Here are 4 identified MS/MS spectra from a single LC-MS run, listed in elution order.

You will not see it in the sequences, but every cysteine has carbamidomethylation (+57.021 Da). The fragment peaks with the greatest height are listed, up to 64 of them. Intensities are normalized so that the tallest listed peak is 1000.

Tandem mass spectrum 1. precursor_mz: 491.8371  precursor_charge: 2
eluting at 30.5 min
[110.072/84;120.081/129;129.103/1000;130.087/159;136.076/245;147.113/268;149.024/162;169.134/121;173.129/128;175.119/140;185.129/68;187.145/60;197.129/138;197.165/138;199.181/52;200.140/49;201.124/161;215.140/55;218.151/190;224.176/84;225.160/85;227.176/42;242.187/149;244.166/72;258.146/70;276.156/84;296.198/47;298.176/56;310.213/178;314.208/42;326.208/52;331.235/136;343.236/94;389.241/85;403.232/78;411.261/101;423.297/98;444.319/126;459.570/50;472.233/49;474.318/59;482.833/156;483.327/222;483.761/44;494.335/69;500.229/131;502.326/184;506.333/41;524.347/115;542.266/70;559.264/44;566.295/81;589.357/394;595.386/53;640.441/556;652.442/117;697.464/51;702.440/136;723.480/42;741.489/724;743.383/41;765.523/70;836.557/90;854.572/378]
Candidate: KLTPVLLAK
Reliability: very high, 99%
Labelled peaks:
129.103,y1-H2O
741.489,y7
640.441,y6
854.572,y8
147.113,y1
483.327,prec-NH3 2+
218.151,y2
310.213,internal PVL
201.124,y2-NH3
130.087,y1-NH3
482.833,prec-H2O 2+
242.187,b2
197.129,internal PV
331.235,y3
444.319,y4
169.134,internal PV-CO
652.442,b6
411.261,internal LTPV
423.297,internal PVLL
343.236,b3
836.557,b8
225.160,b2-NH3
224.176,b2-H2O
765.523,b7
494.335,internal PVLLA
185.129,internal LA
187.145,internal LT-CO
298.176,internal TPV
215.140,internal LT
326.208,b3-NH3
199.181,internal LL-CO
200.140,y2-H2O
314.208,y3-NH3
723.480,y7-H2O
227.176,internal LL

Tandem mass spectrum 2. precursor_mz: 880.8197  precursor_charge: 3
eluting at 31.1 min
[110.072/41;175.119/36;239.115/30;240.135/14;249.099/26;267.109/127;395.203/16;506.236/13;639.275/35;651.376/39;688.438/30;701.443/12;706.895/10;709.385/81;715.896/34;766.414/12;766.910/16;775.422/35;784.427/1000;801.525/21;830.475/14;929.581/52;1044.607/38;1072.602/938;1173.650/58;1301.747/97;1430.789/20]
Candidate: VGDTQVVVFKHEKEDGAISTIVLR
Reliability: high, 90%
Labelled peaks:
784.427,y14 2+
267.109,internal HE
1301.747,y12
1173.650,y11
929.581,y9
110.072,imm. H
651.376,y12 2+
1044.607,y10
175.119,y1
775.422,y14-H2O 2+
715.896,y13 2+
688.438,y6
239.115,internal HE-CO
249.099,internal HE-H2O
801.525,y7
1430.789,y13
395.203,internal KHE
706.895,y13-H2O 2+

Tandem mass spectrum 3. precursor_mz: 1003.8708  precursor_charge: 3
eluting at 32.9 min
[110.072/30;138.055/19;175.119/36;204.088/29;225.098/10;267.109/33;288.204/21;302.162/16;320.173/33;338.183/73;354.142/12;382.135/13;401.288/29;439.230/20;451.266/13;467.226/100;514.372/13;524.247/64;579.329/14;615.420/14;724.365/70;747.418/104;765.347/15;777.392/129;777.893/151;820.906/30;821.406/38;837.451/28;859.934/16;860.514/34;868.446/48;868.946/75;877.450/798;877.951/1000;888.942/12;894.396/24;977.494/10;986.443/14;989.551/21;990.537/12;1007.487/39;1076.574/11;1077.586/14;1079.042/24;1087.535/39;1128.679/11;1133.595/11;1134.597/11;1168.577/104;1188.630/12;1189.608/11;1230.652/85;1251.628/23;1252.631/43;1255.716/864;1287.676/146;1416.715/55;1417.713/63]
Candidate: [Acetyl]-SLASLPPLHVAKLSHEGPGSELPAGALYR
Reliability: high, 90%
Labelled peaks:
877.951,y17 2+ 13C
877.450,y17 2+
777.893,y15 2+ 13C
1287.676,y13
777.392,y15 2+
747.418,y7
467.226,internal LSHE
1230.652,y12
868.946,y17-NH3 2+
338.183,y2
1417.713,y14 13C
1416.715,y14
868.446,y17-H2O 2+
821.406,y16 2+ 13C
175.119,y1
320.173,y2-H2O
110.072,imm. H
820.906,y16 2+
989.551,y9
579.329,y5
1077.586,y10 13C
451.266,y3
354.142,internal SHE
1076.574,y10
1134.597,y11 13C
1133.595,y11

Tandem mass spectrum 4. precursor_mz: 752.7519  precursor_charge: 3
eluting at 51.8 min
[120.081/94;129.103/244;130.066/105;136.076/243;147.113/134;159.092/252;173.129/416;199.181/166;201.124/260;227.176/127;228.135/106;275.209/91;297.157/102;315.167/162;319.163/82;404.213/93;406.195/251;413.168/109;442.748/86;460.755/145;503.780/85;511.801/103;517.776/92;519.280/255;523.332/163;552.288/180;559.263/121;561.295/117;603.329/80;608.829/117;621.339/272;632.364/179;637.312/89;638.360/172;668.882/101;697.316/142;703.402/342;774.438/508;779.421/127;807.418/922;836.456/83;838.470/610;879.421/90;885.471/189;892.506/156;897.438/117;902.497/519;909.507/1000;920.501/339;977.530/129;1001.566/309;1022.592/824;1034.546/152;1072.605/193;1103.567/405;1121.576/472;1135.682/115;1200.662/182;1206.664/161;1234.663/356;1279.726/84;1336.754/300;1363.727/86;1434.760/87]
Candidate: RLYSTWIGGSILASLDTFKK
Reliability: very high, 99%
Labelled peaks:
909.507,y8
807.418,b6
1022.592,y9
838.470,y7
902.497,b7-H2O
1121.576,b10
173.129,internal SI-CO
1103.567,b10-H2O
1234.663,b11
920.501,b7
1336.754,y13
621.339,b5
201.124,internal SI
159.092,imm. W
129.103,y1-H2O
136.076,imm. Y
552.288,b10-H2O 2+
638.360,y5
199.181,internal IL-CO
523.332,y4
315.167,internal IGGS
1206.664,a11
892.506,a7
1034.546,b9
460.755,b7 2+
147.113,y1
977.530,b8
227.176,internal IL
779.421,a6
608.829,b11-H2O 2+
561.295,b10 2+
1135.682,y10
228.135,internal IGG
511.801,y9 2+
668.882,y13 2+
120.081,imm. F
404.213,b6 2+
517.776,b9 2+
275.209,y2
1279.726,y12
603.329,b5-H2O

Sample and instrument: organism=Homo sapiens. Fragmentation used: HCD.